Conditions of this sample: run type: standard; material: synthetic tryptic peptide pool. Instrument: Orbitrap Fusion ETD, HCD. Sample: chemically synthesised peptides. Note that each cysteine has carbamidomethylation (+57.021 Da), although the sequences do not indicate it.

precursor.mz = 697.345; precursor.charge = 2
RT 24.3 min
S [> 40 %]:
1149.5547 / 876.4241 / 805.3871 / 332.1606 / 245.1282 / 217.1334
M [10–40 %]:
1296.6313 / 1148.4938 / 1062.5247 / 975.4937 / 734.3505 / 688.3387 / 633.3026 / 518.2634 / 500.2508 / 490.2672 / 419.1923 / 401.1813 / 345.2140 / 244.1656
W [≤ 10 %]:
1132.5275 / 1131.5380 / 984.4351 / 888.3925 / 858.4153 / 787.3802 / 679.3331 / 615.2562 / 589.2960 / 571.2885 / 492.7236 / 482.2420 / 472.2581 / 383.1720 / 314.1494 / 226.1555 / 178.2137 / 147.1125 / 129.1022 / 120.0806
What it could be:
- PFSSVAATCQTPK (99%)
Modified residues: only the fixed ones
Chemical formula: C60H96N16O20S
Theoretical neutral mass: 1392.6708 Da
Cleavages seen: 11 of 12
Peptide ends: one end was not made by the enzyme
Order not shown by the fragments: C9-Q10
Ions assigned: 120.08: imm. F | 129.10: y1-H2O | 147.11: y1 | 217.13: a2 | 226.16: y2-H2O | 244.17: y2 | 245.13: b2 | 314.15: b3-H2O | 332.16: b3 | 345.21: y3 | 401.18: b4-H2O | 419.19: b4 | 490.27: a5 | 500.25: b5-H2O | 518.26: b5 | 571.29: b6-H2O | 589.30: b6 | 633.30: y5 | 688.34: p-H2O²⁺ | 734.35: y6 | 787.38: y7-H2O | 805.39: y7 | 858.42: y8-H2O | 876.42: y8 | 975.49: y9 | 1062.52: y10 | 1131.54: y11-H2O | 1132.53: y11-H2O isotope | 1149.55: y11 | 1296.63: y12